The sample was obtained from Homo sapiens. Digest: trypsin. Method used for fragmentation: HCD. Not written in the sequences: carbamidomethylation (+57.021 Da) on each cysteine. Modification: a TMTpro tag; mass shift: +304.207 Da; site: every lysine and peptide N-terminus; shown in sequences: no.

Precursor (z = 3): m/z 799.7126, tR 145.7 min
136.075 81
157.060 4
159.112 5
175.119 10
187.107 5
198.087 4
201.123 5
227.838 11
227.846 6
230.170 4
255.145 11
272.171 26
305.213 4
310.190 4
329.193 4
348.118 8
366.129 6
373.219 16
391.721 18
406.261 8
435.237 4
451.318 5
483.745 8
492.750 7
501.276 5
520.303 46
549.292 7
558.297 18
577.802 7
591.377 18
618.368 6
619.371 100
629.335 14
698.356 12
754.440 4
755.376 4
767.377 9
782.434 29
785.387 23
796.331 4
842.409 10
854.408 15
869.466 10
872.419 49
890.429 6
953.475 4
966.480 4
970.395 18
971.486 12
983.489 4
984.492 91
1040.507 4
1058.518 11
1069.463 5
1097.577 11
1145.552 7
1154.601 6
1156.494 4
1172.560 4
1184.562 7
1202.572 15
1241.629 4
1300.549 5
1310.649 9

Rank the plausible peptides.
TNVYSDLGSSVSSS(ph)AGQTPR
Confidence: confident

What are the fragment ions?
619.371 -> b3 | 984.492 -> b6 | 136.075 -> immonium Y | 872.419 -> y9-H3PO4 | 520.303 -> b2 | 782.434 -> b4 | 272.171 -> y2 | 785.387 -> y8-H3PO4 | 558.297 -> y5 | 591.377 -> a3 | 970.395 -> y9 | 373.219 -> y3 | 1202.572 -> y13-H3PO4 | 629.335 -> y6 | 971.486 -> y10-H3PO4 | 698.356 -> y7-H3PO4 | 255.145 -> y2-NH3 | 1097.577 -> b7 | 1058.518 -> y11-H3PO4 | 869.466 -> b5 | 175.119 -> y1 | 1310.649 -> b10-H2O | 348.118 -> internal-YSD-H2O | 406.261 -> b1 | 1145.552 -> y12-H3PO4 | 1154.601 -> b8 | 890.429 -> y18-H3PO4 2+ | 366.129 -> internal-YSD | 501.276 -> y4 | 159.112 -> internal-SV-CO | 1069.463 -> y10 | 1300.549 -> y13 | 187.107 -> internal-SV | 1241.629 -> b9 | 966.480 -> b6-H2O | 754.440 -> a4 | 305.213 -> intact tag | 1156.494 -> y11 | 796.331 -> y7

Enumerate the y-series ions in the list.
y1, y2, y3, y4, y5, y6, y7, y9, y10, y11 and y13.

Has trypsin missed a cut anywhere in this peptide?
None present.